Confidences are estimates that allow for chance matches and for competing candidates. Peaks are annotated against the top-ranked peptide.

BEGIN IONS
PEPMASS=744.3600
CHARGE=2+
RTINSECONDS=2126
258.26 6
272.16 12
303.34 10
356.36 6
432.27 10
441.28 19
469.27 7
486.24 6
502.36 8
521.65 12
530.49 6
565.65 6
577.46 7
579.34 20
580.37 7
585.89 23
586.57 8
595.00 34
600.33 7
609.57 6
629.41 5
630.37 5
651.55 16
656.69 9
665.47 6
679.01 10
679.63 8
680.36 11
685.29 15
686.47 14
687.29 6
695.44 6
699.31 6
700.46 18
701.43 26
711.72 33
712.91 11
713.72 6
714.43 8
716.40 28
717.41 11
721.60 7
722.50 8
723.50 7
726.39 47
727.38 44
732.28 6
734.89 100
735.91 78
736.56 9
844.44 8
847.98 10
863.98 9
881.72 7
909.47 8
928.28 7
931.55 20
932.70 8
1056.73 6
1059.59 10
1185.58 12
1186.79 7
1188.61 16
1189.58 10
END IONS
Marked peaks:
- y2, 303.34
- y3, 432.27
- y4, 579.34
- y5, 716.40
- y6, 844.44
- y7, 931.55
- y8, 1059.59
- y8++, 530.49
- y9, 1188.61
- y9++, 595.00
- y10++, 651.55
- b7, 909.47
- b9, 1185.58
- y5-NH3, 699.31
- y9-H2O++, 585.89
- a2, 272.16
- parent-H2O++, 734.89
- y4 isotope, 580.37
- y5 isotope, 717.41
- y7 isotope, 932.70
- y9 isotope, 1189.58
Top hit: WIEQSQHFEQR - near certain, 99%
Mods: none; Calculated monoisotopic mass: 1486.6953 Da; Precursor error: +6.8 ppm; Share of listed intensity explained: 41%; Backbone bonds with an ion: 9 of 10; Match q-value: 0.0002; Source protein: Dihydrolipoyl dehydrogenase (BAE27_09100, A0A1E7YM57); Protein positions: 69-79; Organism: Acidithiobacillus caldus; Residues whose order the peaks leave open: Q10-R11

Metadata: The sample analysed here came from Acidithiobacillus caldus. Acetone-precipitated proteins dissolved in urea/thiourea, reduced with DTT, alkylated with iodoacetamide, digested with LysC then trypsin, desalted on STAGE tips; nano-LC with a 180 min gradient, Orbitrap MS/MS, positive mode, data-dependent acquisition. The sample: strain: DSM 8584; genome: GCF_000175575.2; setting: axenic continuous culture, 38 °C; medium: Mackintosh basal salt medium with 5 mM potassium tetrathionate, pH 2.0. Digestion: trypsin. Instrument used: LTQ Orbitrap Elite. Fragmentation used: CID. Fragment masses are of low resolution, good to about 0.5 m/z.